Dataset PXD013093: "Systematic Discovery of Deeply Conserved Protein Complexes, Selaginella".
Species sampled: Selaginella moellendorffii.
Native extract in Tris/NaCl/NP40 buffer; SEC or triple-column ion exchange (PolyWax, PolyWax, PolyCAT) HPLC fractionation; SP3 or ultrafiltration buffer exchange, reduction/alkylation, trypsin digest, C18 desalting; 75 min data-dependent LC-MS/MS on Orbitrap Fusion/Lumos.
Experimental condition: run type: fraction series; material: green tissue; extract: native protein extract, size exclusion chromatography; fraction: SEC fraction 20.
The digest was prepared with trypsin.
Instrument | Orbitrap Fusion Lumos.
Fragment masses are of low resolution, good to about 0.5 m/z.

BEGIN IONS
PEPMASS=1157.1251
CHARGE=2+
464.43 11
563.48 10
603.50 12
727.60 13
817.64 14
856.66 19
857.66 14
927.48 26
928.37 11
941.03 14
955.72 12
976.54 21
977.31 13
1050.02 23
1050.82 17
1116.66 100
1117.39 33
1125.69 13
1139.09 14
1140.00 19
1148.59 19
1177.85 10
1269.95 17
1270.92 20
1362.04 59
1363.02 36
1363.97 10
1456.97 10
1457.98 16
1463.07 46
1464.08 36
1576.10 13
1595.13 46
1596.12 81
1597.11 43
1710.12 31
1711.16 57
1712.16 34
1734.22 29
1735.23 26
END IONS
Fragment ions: {"817.64": "y7", "1362.04": "y11", "1463.07": "y12 +T", "1576.10": "y13 +I", "1734.22": "y15 +GT", "1050.02": "b11", "464.43": "b5-NH3", "563.48": "b6-NH3", "1148.59": "prec-H2O 2+", "1050.82": "b11 M+1", "1363.02": "y11 M+1", "1464.08": "y12 M+1", "1735.23": "y15 M+1"}
Shortlist:
  QPVGVVGTITPWNFPLAM(+15.99)ITR [90%]
Modifications: oxidation on M18; Formula: C107H169N27O28S; Theoretical neutral mass: 2312.2351 Da; Explained intensity: 32%; Cleavages seen: 6 of 20; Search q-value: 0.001; Neutral mass: 2312.236 Da